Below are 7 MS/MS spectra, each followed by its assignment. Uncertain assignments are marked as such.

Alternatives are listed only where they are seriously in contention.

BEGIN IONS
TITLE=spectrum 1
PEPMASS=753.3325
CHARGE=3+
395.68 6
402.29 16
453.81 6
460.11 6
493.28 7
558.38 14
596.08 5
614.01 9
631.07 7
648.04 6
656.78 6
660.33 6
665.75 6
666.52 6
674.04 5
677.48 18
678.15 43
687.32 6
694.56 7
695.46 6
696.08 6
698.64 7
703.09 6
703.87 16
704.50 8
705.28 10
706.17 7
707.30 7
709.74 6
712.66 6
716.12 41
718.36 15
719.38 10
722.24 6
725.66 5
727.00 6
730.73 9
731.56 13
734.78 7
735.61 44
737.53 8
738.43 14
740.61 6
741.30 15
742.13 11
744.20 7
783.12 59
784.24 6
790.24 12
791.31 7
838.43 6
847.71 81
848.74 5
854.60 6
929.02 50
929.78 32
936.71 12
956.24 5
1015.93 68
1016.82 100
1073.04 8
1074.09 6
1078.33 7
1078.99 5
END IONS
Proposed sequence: INC(pam)YEASYQPLDPDKC(cam)DR - 40%
Observed mass: 2256.976 Da
Peak labels: 847.71 y14^2+, 1015.93 y16^2+, 783.12 y13^2+, 929.02 y15^2+, 716.12 y17^3+, 677.48 b11^2+, 703.87 y11^2+, 402.29 b3, 738.43 y12-H2O^2+, 558.38 y9^2+, 790.24 y6, 1073.04 y17^2+, 791.31 y6 isotope

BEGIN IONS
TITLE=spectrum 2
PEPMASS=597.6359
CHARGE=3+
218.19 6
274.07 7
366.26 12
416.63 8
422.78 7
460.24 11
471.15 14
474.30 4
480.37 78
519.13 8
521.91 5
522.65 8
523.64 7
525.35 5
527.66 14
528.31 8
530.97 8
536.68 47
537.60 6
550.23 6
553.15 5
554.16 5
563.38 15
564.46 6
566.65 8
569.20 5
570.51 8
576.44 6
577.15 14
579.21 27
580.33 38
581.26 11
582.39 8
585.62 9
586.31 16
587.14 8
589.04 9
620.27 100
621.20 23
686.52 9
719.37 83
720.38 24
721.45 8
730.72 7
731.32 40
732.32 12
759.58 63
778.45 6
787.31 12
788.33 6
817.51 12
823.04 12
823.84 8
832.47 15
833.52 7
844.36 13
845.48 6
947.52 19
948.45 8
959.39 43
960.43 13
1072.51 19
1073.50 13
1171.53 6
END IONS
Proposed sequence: TD(cam)TRAEIDLVC(cam)ELAK - 50% or (cam)-TDTRAEIDLVC(cam)ELAK - 15%
The site of the modification is ambiguous.
Observed mass: 1789.886 Da
Peak labels (first sequence): 620.27 y5, 719.37 y6, 480.37 b8^2+, 759.58 y13^2+, 536.68 b9^2+, 959.39 b8, 731.32 b6, 720.38 y6 isotope, 621.20 y5 isotope, 1072.51 b9, 947.52 y8, 586.31 b10^2+ or y10-H2O^2+, 832.47 y7, 527.66 b9-H2O^2+, 471.15 b8-H2O^2+, 844.36 b7, 960.43 b8 isotope, 1073.50 b9 isotope, 732.32 b6 isotope, 823.04 b14^2+, 787.31 b13^2+, 366.26 b6^2+, 460.24 y4, 416.63 y7^2+, 948.45 y8 isotope, 530.97 y9^2+, 422.78 b7^2+, 833.52 y7 isotope, 274.07 b2, 778.45 b13-H2O^2+, 1171.53 b10, 218.19 y2, 521.91 y9-H2O^2+, 474.30 y8^2+

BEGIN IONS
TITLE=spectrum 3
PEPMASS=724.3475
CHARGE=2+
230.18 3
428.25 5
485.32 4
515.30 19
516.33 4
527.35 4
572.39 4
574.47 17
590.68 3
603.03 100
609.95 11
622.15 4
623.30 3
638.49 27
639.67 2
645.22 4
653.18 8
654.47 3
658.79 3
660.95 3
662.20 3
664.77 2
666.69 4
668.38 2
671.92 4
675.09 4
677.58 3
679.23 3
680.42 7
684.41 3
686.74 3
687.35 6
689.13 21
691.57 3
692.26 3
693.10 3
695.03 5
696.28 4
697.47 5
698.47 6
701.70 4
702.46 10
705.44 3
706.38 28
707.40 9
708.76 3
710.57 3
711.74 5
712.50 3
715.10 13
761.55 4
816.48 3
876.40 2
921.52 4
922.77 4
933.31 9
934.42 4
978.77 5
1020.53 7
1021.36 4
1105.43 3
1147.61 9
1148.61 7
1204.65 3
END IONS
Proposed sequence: (cam)-GDAPEC(cam)FVSPLAK - 55% or GD(cam)APEC(cam)FVSPLAK - 10% or GDAPE(cam)C(cam)FVSPLAK - 5%
The site of the modification is ambiguous.
Observed mass: 1446.680 Da
Peak labels (first sequence): 515.30 y5, 574.47 y10^2+, 715.10 parent-H2O^2+, 609.95 y11^2+, 1147.61 y10, 933.31 b8, 1020.53 b9, 1148.61 y10 isotope, 687.35 b6, 428.25 y4, 934.42 b8 isotope, 921.52 y8, 761.55 y7, 516.33 y5 isotope, 527.35 b5, 1021.36 b9 isotope, 230.18 b2

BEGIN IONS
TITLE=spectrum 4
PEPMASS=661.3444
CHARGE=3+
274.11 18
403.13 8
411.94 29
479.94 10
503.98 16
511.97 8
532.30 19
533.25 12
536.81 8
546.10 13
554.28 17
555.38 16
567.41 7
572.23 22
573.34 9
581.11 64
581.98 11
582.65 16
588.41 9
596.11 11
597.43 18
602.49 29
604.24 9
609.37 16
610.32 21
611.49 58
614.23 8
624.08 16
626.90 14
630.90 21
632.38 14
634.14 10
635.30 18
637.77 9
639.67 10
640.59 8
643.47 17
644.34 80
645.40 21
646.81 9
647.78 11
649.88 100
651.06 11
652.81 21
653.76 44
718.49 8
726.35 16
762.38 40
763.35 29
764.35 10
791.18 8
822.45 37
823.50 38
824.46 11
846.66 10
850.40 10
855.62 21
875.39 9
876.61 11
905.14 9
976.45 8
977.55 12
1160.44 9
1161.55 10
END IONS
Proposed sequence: LGIH(cam)KTDPSTLTEEEVR - 30% or (cam)-LGIHKTDPSTLTEEEVR - 20% or LGIHKTD(cam)PSTLTEEEVR - 15% or LGIHK(cam)TDPSTLTEEEVR - 5%
The site of the modification is ambiguous.
Observed mass: 1981.011 Da
Peak labels (first sequence): 644.34 y5-NH3, 581.11 y10^2+, 762.38 y6, 822.45 b7, 411.94 b7^2+, 645.40 y5-NH3 isotope, 532.30 y4 or y9^2+, 274.11 y2, 554.28 b10^2+, 726.35 b13^2+, 503.98 b9^2+, 850.40 y14^2+, 1160.44 y10, 588.41 b5-H2O, 875.39 y7, 976.45 y8, 403.13 y3

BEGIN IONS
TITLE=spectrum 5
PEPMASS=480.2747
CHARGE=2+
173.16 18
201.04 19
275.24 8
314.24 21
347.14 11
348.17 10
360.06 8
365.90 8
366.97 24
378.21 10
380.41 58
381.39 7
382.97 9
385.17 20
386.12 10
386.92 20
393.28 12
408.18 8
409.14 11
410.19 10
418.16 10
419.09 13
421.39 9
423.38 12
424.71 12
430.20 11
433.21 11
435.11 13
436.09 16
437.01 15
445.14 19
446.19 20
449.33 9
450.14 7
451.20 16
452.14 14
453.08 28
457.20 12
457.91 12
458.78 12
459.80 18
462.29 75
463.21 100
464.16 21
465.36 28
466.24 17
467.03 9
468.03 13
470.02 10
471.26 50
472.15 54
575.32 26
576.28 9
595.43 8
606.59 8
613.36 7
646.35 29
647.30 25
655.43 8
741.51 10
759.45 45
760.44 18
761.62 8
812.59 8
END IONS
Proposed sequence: ISLADIAQ(deam)K - 90%
Bond coverage: 4 of 8; Observed mass: 958.535 Da
Peak labels: 380.41 y7^2+, 472.15 parent-NH3^2+, 471.26 parent-H2O^2+, 759.45 y7, 646.35 y6, 575.32 y5, 314.24 b3, 385.17 b4, 201.04 b2, 760.44 y7 isotope, 173.16 a2, 347.14 y3, 576.28 y5 isotope, 595.43 b6-H2O, 613.36 b6

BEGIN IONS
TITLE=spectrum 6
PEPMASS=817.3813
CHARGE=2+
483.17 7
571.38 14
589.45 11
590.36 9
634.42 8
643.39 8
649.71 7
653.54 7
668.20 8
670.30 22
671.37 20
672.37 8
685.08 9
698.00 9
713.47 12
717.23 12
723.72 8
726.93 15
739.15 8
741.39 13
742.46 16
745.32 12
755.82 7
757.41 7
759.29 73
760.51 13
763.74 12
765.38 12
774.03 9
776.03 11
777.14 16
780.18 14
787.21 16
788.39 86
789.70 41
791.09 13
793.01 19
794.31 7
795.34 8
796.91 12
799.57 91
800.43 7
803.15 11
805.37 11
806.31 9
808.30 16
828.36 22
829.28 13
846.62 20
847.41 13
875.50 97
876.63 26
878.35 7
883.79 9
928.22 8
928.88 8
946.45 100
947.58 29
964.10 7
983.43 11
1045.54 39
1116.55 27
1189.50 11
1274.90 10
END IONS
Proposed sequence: C(pam)GQSAAVASPGGSIDSR - 35%
Observed mass: 1632.748 Da
Peak labels: 946.45 y10, 875.50 y9, 788.39 y8, 759.29 b8, 1045.54 y11, 947.58 y10 isotope, 1116.55 y12, 876.63 y9 isotope, 670.30 b7-H2O, 828.36 b9-H2O, 808.30 parent-H2O^2+, 741.39 b8-H2O, 829.28 b9-H2O isotope, 983.43 b11-NH3, 634.42 y6

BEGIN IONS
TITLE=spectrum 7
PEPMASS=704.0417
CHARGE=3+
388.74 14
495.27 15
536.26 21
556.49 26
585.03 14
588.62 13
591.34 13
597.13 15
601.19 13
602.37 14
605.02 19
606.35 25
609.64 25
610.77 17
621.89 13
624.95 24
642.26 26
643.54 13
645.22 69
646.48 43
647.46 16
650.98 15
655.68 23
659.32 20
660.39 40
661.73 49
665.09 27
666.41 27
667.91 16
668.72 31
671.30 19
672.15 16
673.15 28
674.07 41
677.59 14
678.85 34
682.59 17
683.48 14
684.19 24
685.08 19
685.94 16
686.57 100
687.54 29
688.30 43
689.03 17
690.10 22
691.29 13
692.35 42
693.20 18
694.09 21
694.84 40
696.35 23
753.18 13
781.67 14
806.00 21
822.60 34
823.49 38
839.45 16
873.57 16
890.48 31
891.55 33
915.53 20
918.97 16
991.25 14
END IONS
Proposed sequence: none found
Observed mass: 2109.103 Da

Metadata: The sample is from Mus musculus. For digestion, trypsin was used. MS instrument: LTQ Orbitrap. Expect fragment mass errors of up to 0.5 m/z.